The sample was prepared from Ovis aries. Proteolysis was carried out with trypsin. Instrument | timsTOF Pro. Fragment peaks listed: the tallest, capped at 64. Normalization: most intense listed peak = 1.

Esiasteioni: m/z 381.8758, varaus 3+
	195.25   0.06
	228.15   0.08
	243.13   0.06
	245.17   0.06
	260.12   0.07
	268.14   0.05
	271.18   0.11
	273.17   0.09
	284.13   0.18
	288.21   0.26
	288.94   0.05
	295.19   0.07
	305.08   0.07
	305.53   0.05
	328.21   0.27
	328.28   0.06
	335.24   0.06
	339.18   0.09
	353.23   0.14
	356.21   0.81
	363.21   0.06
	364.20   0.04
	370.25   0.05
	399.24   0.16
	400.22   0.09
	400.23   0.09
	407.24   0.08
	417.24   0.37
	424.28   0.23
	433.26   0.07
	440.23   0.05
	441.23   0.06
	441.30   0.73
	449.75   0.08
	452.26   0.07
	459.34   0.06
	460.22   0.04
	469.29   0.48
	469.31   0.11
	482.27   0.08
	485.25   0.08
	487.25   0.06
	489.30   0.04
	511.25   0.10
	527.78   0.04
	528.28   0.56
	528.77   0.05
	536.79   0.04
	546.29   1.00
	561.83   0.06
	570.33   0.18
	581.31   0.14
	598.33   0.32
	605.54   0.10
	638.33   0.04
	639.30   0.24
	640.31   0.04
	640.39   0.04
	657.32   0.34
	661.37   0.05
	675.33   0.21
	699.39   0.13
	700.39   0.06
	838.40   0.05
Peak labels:
228.15 → b2
243.13 → internal-LE
271.18 → y2-NH3
288.21 → y2
328.21 → a3
339.18 → b3-NH3
356.21 → b3
399.24 → y3-H2O
400.22 → y3-NH3
417.24 → y3
441.30 → a4
452.26 → b4-NH3
469.29 → b4
485.25 → b8 2+
527.78 → y8-H2O 2+
528.28 → y4-H2O
536.79 → y8 2+
546.29 → y4
581.31 → b5-NH3
598.33 → b5
657.32 → y5-H2O
675.33 → y5
838.40 → b7-H2O
Candidate peptides:
1. ARQLEEELR (90%)
Chemical formula: C47H82N16O17; Calculated mass: 1142.6044 Da; Precursor mass error: +1.0 ppm; Intensity explained: 66%; Backbone bonds with an ion: 8 of 8; Precursor neutral mass: 1142.606 Da; Order taken from the database: none